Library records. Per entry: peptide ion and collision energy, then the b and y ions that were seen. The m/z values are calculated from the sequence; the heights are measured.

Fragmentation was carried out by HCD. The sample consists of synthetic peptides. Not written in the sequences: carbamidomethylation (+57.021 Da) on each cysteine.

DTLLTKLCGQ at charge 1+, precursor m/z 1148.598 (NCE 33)
(147.076 6) <y1>
(204.098 4) <y2>
(217.082 20) <b2>
(330.166 100) <b3>
(364.129 25) <y3>
(443.250 70) <b4>
(477.213 11) <y4>
(544.298 63) <b5>
(605.308 68) <y5>
(672.393 11) <b6>
(706.355 53) <y6>
(785.477 84) <b7>
(819.439 17) <y7>
(932.523 5) <y8>
(945.507 24) <b8>
(1002.529 8) <b9>
(1033.571 4) <y9>

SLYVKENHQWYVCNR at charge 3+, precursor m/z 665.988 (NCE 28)
(175.119 10) <y1>
(201.123 33) <b2>
(289.162 3) <y2>
(356.166 3) <y5++>
(364.187 29) <b3>
(449.193 15) <y3>
(463.255 5) <b4>
(486.251 9) <b8++>
(513.235 4) <y7++>
(548.261 28) <y4>
(550.280 29) <b9++>
(581.764 7) <y8++>
(591.350 2) <b5>
(638.786 10) <y9++>
(643.320 11) <b10++>
(703.307 13) <y10++>
(711.324 51) <y5>
(720.393 4) <b6>
(724.852 6) <b11++>
(767.354 63) <y11++>
(816.889 55) <y12++>
(834.436 2) <b7>
(897.404 61) <y6>
(898.420 100) <y13++>
(954.962 2) <y14++>
(971.495 16) <b8>
(1025.462 15) <y7>
(1099.553 3) <b9>
(1162.521 3) <y8>
(1276.564 2) <y9>
(1405.607 2) <y10>

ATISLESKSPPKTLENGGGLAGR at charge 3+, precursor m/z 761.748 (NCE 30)
(173.092 37) <b2>
(175.119 13) <y1>
(232.140 3) <y2>
(286.176 14) <b3>
(303.178 7) <y3>
(373.208 23) <b4>
(473.283 4) <y5>
(486.292 4) <b5>
(530.305 12) <y6>
(587.326 32) <y7>
(615.335 7) <b6>
(635.349 16) <y13++>
(670.875 10) <b13++>
(683.875 100) <y14++>
(701.369 55) <y8>
(727.392 54) <y15++>
(791.439 11) <y16++>
(791.938 19) <b15++>
(830.411 39) <y9>
(834.955 44) <y17++>
(899.476 60) <y18++>
(917.494 17) <b9>
(943.496 26) <y10>
(956.018 23) <y19++>
(991.034 13) <b20++>
(999.534 55) <y20++>
(1044.543 29) <y11>
(1056.076 12) <y21++>
(1106.600 5) <y22++>
(1172.638 7) <y12>
(1269.691 8) <y13>
(1366.744 16) <y14>
(1453.776 5) <y15>

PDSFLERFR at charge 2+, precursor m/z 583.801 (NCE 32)
(175.119 14) <y1>
(213.087 7) <b2>
(300.119 5) <b3>
(322.187 3) <y2>
(434.245 2) <y6++>
(477.761 100) <y7++>
(535.275 7) <y8++>
(689.314 1) <b6>
(720.415 1) <y5>
(845.415 2) <b7>
(867.484 2) <y6>
(954.516 2) <y7>
(992.484 2) <b8>
(1069.542 2) <y8>

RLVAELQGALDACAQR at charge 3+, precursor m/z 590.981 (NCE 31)
(175.119 15) <y1>
(267.626 2) <y4++>
(285.174 3) <b5++>
(303.178 6) <y2>
(341.716 14) <b6++>
(369.261 10) <b3>
(374.215 12) <y3>
(405.745 8) <b7++>
(417.200 8) <y7++>
(434.256 36) <b8++>
(440.298 12) <b4>
(469.775 4) <b9++>
(534.245 28) <y4>
(569.341 93) <b5>
(605.282 57) <y5>
(682.425 54) <b6>
(720.309 100) <y6>
(810.483 20) <b7>
(833.393 54) <y7>
(867.505 38) <b8>
(904.431 12) <y8>
(938.542 45) <b9>
(961.452 60) <y9>
(1089.511 3) <y10>
(1166.653 2) <b11>